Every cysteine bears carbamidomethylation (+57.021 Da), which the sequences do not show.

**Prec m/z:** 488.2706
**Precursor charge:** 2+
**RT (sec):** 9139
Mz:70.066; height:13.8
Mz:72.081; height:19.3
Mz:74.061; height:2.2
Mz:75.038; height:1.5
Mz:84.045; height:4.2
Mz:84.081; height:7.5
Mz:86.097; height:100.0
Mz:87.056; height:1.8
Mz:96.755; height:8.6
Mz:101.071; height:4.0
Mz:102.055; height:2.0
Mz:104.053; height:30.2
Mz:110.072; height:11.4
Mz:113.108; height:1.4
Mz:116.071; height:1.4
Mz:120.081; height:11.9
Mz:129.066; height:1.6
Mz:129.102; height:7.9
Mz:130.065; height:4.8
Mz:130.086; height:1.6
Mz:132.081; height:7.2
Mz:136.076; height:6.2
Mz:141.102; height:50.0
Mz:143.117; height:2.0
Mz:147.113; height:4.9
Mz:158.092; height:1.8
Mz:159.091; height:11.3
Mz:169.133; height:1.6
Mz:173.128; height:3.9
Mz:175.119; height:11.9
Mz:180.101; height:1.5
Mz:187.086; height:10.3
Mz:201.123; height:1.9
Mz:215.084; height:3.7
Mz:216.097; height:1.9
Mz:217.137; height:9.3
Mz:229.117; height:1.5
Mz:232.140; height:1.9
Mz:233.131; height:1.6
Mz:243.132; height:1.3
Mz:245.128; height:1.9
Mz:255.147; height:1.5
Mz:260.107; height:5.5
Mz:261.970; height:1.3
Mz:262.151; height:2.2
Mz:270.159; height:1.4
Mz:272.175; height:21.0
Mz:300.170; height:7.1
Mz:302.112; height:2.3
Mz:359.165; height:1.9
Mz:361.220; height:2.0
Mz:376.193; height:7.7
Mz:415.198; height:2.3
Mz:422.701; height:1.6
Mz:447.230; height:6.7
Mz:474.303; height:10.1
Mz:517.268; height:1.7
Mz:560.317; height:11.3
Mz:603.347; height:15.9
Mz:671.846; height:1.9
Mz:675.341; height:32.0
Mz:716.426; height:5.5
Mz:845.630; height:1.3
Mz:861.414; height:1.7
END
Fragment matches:
  72.081 imm(V)
  84.045 imm(E-H2O)
  86.097 imm(L/I)
  101.071 a_2
  102.055 imm(E)
  104.053 imm(M)
  129.066 b_2
  158.092 y_1-NH3
  175.119 y_1
  243.132 internal IE
  245.128 y_2-NH3
  260.107 b_3
  262.151 y_2
  361.220 y_3
  474.303 y_4
  603.347 y_5
  716.426 y_6
Possible identities:
1. GAMIELVSR - confident
Calculated mass: 974.5219 Da
Mass error: +4.9 ppm
Intensity explained: 42%
Bonds covered: 7 of 8
Protein: acetyl-CoA C-acyltransferase (TRIADDRAFT_50073, B3RSZ4)
Protein positions: 32-40
Observed mass: 974.527 Da
Order not shown by the fragments: G1-A2
Apparently also in the isolation window: LWDLNTGR (2+), giving y_2 232.140, b_2 300.170, b_3 415.198, y_4 447.230, y_5 560.317, y_6 675.341

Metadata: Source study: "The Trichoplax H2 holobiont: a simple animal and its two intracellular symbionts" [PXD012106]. Sample source (organism): Trichoplax sp. H2. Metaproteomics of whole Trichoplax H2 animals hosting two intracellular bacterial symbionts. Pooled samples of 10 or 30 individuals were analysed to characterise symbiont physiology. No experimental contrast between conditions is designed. Sample details: material: whole animals. The sample was digested using trypsin. Which instrument and fragmentation? Q Exactive and HCD.